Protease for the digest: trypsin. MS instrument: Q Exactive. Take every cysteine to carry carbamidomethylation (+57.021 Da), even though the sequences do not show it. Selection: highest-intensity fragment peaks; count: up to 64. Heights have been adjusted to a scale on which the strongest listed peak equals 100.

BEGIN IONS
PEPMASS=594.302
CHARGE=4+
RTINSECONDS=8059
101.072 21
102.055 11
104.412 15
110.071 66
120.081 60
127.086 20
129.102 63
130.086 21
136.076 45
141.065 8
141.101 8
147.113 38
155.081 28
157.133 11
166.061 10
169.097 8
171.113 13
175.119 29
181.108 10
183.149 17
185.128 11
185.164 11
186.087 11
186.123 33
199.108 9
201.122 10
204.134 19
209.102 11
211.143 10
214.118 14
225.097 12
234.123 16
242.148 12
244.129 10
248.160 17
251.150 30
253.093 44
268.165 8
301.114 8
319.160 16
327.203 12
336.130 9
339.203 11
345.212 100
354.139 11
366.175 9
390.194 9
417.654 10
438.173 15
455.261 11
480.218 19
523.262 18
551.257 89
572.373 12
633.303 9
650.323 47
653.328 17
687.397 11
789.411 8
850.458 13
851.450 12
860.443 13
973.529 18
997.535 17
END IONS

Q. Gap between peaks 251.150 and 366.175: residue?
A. Observed difference: 115.025. Matching residue: aspartate (D). Residue mass: 115.027.

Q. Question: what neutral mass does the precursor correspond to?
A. 2373.179 Da, the result of (m/z minus 1.00728) times 4.

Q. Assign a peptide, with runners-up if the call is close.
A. LHDNAVM(+15.99)GQGPLQFYDKVPTK (confidence 0.99)

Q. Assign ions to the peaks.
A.
| m/z | ion |
|---|---|
| 101.072 | imm(Q) |
| 110.071 | imm(H) |
| 120.081 | imm(F) |
| 127.086 | int. GP-CO |
| 129.102 | y1-H2O |
| 130.086 | y1-NH3 |
| 136.076 | imm(Y) |
| 147.113 | y1 |
| 155.081 | int. GP |
| 171.113 | int. AV |
| 183.149 | int. PL-CO |
| 186.087 | int. NA |
| 199.108 | int. PT |
| 211.143 | int. PL |
| 225.097 | int. HD-CO |
| 242.148 | int. LQ |
| 244.129 | int. DK |
| 248.160 | y2 |
| 251.150 | b2 |
| 253.093 | int. HD |
| 268.165 | int. GPL |
| 301.114 | int. DNA |
| 327.203 | y3-H2O |
| 339.203 | int. PLQ |
| 345.212 | y3 |
| 366.175 | b3 |
| 438.173 | int. HDNA |
| 480.218 | b4 |
| 523.262 | a5 |
| 551.257 | b5 |
| 572.373 | y5 |
| 633.303 | b6-NH3 |
| 650.323 | b6 |
| 687.397 | y6 |
| 789.411 | y14^2 |
| 850.458 | y7 |
| 997.535 | y8 |